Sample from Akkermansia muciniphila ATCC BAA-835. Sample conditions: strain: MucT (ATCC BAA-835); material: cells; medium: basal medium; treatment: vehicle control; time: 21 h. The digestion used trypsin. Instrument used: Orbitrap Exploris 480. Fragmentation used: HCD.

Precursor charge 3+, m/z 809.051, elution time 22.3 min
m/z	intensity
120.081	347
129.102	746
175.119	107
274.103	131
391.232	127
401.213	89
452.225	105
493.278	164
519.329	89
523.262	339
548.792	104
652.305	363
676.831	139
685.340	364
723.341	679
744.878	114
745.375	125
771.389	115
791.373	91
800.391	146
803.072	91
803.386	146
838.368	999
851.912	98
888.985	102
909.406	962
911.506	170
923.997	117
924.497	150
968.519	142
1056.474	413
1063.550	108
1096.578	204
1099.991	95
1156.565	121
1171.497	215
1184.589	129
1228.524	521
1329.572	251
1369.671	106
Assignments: 175.12 (y1) | 452.23 (y3) | 523.26 (y4) | 652.31 (y5) | 723.34 (y6) | 838.37 (y7) | 909.41 (y8) | 1056.47 (y9) | 1171.50 (y10) | 1228.52 (y11) | 1329.57 (y12) | 391.23 (b3) | 519.33 (b4) | 911.51 (b8) | 968.52 (b9) | 1096.58 (b10) | 548.79 (b10++) | 1369.67 (b13) | 685.34 (b13++) | 851.91 (b16++) | 676.83 (b13-NH3++) | 274.10 (int(TGD)) | 120.08 (F immonium)
Ranking:
1. KVYKGSTFGQTGDFADAEANYR: 99%
Theoretical neutral mass: 2424.1346 Da
Cleavages seen: 15 of 21
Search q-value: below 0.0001
Taxon: Akkermansia muciniphila
Observed mass: 2424.131 Da
Residues whose order the peaks leave open: K1-Y3, G5-F8, N20-Y21